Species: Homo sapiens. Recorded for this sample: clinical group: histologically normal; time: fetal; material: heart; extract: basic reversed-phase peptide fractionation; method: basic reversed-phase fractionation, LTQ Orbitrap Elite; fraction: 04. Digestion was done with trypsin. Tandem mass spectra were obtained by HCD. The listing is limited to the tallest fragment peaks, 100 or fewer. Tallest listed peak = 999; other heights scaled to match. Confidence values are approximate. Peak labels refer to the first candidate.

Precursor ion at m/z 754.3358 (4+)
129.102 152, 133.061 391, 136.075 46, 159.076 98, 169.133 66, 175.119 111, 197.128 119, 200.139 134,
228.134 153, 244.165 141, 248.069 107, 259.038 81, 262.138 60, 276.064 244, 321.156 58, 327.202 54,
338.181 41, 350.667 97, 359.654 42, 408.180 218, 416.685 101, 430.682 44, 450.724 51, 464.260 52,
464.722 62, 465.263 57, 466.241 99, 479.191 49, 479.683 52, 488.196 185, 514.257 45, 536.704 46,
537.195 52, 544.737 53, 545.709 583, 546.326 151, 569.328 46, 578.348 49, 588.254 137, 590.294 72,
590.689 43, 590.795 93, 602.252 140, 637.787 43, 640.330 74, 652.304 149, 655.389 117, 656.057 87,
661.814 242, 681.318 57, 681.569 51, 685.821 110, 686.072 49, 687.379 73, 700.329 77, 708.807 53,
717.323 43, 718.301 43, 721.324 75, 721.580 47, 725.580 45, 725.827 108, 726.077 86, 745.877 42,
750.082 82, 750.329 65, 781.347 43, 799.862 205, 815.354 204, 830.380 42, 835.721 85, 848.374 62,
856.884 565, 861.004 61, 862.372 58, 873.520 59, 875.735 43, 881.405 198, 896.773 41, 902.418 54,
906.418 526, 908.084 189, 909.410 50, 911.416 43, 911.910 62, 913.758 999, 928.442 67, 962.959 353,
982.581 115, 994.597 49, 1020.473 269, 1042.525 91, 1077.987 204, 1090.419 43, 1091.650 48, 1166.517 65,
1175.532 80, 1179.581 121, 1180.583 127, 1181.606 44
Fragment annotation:
m/z 175.119: y1
m/z 338.181: y2
m/z 466.241: y3
m/z 652.304: y5
m/z 781.347: y6
m/z 909.410: y7
m/z 799.862: y12^2+
m/z 856.884: y13^2+
m/z 906.418: y14^2+
m/z 962.959: y15^2+
m/z 1020.473: y16^2+
m/z 1077.987: y17^2+
m/z 835.721: y20^3+
m/z 881.405: y21^3+
m/z 913.758: y22^3+
m/z 725.580: y23^4+
m/z 276.064: b2
m/z 430.682: b7^2+
m/z 488.196: b8^2+
m/z 1090.419: b9
m/z 545.709: b9^2+
m/z 602.252: b10^2+
m/z 708.807: b12^2+
m/z 321.156: y2-NH3
m/z 717.323: y11-H2O^2+
m/z 848.374: y13-NH3^2+
m/z 479.191: b8-H2O^2+
m/z 479.683: b8-NH3^2+
m/z 536.704: b9-H2O^2+
m/z 537.195: b9-NH3^2+
m/z 248.069: a2
m/z 750.082: precursor-NH3^4+
m/z 327.202: int(IVN)
m/z 700.329: int(PHRGHD)
m/z 136.075: Y immonium
m/z 725.827: y23^4+ 13C
m/z 726.077: y23^4+ 13C2
m/z 750.329: precursor-NH3^4+ 13C
Shortlist:
1. DC[Carbamidomethyl]PHRGHDDIVNFERQEQEGEQYR, probability 0.99
Molecular formula: C124H184N42O45S
Calculated mass: 3013.3121 Da
Precursor mass error: +0.6 ppm
Matched intensity: 53%
Organism: Homo sapiens